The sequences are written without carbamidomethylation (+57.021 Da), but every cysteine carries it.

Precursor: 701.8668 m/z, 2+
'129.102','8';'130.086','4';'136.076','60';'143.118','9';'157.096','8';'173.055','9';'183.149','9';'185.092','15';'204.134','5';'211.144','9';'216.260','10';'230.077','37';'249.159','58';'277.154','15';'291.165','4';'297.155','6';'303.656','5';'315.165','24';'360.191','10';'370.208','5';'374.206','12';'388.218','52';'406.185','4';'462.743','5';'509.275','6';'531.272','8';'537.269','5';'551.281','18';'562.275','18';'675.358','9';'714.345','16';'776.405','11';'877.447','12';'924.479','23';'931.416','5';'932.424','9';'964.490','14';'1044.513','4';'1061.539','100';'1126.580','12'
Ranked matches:
#1 YITTPIYYPSGK | almost certain, 99%
Chemical formula: C68H99N13O19 | Calculated mass: 1401.7180 Da | Error: +0.7 ppm | Explained intensity: 54% | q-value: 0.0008 | Species: Streptococcus mutans | Precursor neutral mass: 1401.719 Da | Stretches of unproven order: Y1-I2, P5-I6, G11-K12
Explained peaks: 204.134: y2, 291.165: y3, 388.218: y4, 551.281: y5, 714.345: y6, 924.479: y8, 462.743: y8++, 1126.580: y10, 277.154: b2, 129.102: y1-H2O, 130.086: y1-NH3, 370.208: y4-H2O, 360.191: b3-H2O, 249.159: a2, 157.096: internal PS-CO, 183.149: internal PI-CO, 185.092: internal PS, 211.144: internal PI, 374.206: internal PIY, 537.269: internal PIYY, 136.076: imm. Y

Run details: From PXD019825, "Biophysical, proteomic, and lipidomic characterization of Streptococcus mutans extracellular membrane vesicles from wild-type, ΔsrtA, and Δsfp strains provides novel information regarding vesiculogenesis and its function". The sample was taken from Streptococcus mutans serotype C. Sample details: material: cytoplasmic membrane; medium: Terleckyj defined medium; genotype: wild type. The protein sample was treated with trypsin for digestion. The experiment used Q Exactive HF as its mass spectrometer.